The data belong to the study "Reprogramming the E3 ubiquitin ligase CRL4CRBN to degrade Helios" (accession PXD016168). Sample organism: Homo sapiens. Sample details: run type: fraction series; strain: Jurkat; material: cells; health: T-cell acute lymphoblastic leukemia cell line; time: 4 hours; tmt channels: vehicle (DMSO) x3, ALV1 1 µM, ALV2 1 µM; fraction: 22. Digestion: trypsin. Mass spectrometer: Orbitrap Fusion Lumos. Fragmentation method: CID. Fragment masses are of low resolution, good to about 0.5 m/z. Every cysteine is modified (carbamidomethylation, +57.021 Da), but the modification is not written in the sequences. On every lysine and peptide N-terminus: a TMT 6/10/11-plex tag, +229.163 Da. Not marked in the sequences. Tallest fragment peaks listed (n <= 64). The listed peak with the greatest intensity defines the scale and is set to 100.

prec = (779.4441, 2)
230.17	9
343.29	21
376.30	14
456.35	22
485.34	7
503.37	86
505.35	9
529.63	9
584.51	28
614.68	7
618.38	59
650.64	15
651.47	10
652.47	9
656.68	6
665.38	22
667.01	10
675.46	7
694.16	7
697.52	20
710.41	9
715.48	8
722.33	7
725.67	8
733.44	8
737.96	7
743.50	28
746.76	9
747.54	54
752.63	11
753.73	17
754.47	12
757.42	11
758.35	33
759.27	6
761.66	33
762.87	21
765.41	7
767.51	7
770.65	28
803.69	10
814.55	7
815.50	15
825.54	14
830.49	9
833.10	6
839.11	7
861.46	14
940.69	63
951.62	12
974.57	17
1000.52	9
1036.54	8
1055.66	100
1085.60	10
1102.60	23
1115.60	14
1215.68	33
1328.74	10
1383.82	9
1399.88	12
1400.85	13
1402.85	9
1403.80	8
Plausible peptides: {"LIQIQDN(deam)GTGIR": "near certain"}
Modifications: deamidation on N7
Calculated monoisotopic mass: 1556.8725 Da
Mass error: +0.7 ppm
Explained intensity: 50%
From protein: DNA mismatch repair protein Mlh1 (MLH1, P40692)
Taxon: Homo sapiens
Precursor neutral mass: 1556.874 Da
Stretches of unproven order: G8-I11
Marked peaks: b1 343.29, b2 456.35, y5-18 485.34, y5 503.37, b3 584.51, y6 618.38, b4 697.52, y7-18 715.48, y7 733.44, prec-18^2 770.65, b5 825.54, y8 861.46, b6 940.69, y9 974.57, b7 1055.66, y10-17 1085.60, y10 1102.60, y11 1215.68, b11 1383.82